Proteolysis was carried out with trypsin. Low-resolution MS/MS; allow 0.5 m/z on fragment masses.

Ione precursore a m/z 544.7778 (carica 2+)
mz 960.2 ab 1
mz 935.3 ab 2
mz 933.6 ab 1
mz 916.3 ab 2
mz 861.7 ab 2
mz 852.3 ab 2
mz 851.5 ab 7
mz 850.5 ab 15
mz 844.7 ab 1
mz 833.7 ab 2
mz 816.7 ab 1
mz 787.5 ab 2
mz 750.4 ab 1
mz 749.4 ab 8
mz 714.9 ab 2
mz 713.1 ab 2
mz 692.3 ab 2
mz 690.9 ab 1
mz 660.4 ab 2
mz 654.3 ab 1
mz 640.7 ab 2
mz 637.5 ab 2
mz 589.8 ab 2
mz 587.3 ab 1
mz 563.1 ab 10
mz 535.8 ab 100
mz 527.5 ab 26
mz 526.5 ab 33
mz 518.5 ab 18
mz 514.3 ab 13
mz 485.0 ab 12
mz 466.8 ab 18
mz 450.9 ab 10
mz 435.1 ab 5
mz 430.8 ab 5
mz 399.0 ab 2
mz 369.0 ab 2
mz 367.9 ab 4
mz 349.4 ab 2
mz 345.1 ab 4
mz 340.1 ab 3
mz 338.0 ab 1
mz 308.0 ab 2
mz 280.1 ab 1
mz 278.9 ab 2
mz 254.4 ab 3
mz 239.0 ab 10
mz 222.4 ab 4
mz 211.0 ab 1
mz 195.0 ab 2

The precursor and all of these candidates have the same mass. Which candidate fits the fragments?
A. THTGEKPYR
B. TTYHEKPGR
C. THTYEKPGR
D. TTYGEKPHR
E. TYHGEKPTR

Answer: A
Compare the matched b and y ions: 10 for A, 0 for B, 4 for C, 0 for D and 0 for E.

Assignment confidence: 0.95
Annotated peaks: 435.1 is y3, 563.1 is y4, 692.3 is y5, 749.4 is y6, 850.5 is y7, 239.0 is b2, 340.1 is b3, 535.8 is parent-H2O 2+, 750.4 is y6 M+1, 851.5 is y7 M+1